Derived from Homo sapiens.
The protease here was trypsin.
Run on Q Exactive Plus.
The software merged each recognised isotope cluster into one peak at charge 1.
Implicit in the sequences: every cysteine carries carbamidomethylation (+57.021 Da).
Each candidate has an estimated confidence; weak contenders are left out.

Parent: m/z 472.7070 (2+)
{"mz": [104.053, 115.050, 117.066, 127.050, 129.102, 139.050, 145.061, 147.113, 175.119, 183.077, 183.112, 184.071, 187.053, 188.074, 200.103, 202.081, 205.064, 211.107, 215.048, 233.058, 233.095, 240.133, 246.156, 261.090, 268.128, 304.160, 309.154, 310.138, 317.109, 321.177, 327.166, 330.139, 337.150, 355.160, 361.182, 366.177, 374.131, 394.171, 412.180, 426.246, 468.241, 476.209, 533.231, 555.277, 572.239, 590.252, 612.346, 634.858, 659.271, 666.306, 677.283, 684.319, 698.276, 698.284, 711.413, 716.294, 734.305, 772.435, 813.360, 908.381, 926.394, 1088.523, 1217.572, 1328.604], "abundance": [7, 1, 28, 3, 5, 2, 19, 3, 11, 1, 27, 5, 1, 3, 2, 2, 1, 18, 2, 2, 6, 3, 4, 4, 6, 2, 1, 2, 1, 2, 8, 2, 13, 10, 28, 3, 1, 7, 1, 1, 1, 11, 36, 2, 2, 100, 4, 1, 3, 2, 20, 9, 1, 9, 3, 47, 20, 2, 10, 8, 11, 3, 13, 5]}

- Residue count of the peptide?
  10 residues long.

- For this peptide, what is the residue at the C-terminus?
  R = arginine.

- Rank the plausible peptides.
  (-17.03)-QVGSGGDGER (secure)

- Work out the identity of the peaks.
  int GG at 115.050, int GS-CO at 117.066, int GS-H2O at 127.050, int GS at 145.061, y_1 at 175.119, a_2 at 183.112, int GSG-H2O at 184.071, int GSG at 202.081, b_2 at 211.107, a_3 at 240.133, b_3 at 268.128, y_2 at 304.160, int SGGD at 317.109, a_4 at 327.166, y_7-H2O²⁺ at 330.139, b_4-H2O at 337.150, b_4 at 355.160, y_3 at 361.182, b_5-H2O at 394.171, b_5 at 412.180, y_4 at 476.209, y_5 at 533.231, y_6-H2O at 572.239, y_6 at 590.252, y_7-H2O at 659.271, y_7 at 677.283, y_8-H2O at 716.294, y_8 at 734.305

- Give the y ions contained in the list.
  y1, y2, y3, y4, y5, y6, y7 and y8.

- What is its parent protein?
  Acyl-CoA-binding domain-containing protein 5 (ACBD5, Q5T8D3), residues 425 to 434.

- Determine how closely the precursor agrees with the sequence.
  m/z (calc) = 472.7070; error = -0.1 ppm.

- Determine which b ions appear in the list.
  b2, b3, b4 and b5.